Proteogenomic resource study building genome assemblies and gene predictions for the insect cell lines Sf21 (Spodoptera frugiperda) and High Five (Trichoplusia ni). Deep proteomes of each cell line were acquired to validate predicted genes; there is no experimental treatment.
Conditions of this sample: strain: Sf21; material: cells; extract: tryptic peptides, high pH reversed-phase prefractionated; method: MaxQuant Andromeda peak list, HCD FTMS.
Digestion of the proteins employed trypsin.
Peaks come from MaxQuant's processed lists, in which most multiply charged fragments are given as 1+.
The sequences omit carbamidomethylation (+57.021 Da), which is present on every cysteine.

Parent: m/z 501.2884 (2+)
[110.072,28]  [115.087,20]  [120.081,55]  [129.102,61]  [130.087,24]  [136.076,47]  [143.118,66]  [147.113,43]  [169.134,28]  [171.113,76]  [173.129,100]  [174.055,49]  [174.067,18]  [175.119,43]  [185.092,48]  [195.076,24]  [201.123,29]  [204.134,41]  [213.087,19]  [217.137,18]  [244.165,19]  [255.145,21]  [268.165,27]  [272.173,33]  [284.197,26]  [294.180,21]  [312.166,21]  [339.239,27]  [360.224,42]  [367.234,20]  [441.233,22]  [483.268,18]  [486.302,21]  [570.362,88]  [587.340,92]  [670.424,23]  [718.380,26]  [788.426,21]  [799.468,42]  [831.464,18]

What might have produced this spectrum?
{"VALMPTLEK": "confident"}

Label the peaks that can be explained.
[(129.10, "y1-H2O"), (130.09, "y1-NH3"), (143.12, "a2"), (147.11, "y1"), (171.11, "b2"), (284.20, "b3"), (441.23, "int PTLE"), (587.34, "y5"), (718.38, "y6"), (831.46, "y7")]

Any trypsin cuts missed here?
There are none.

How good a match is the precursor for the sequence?
Theoretical m/z 501.2886; mass error -0.5 ppm.

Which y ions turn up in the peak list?
y1, y5, y6 and y7.

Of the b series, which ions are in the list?
b2 and b3.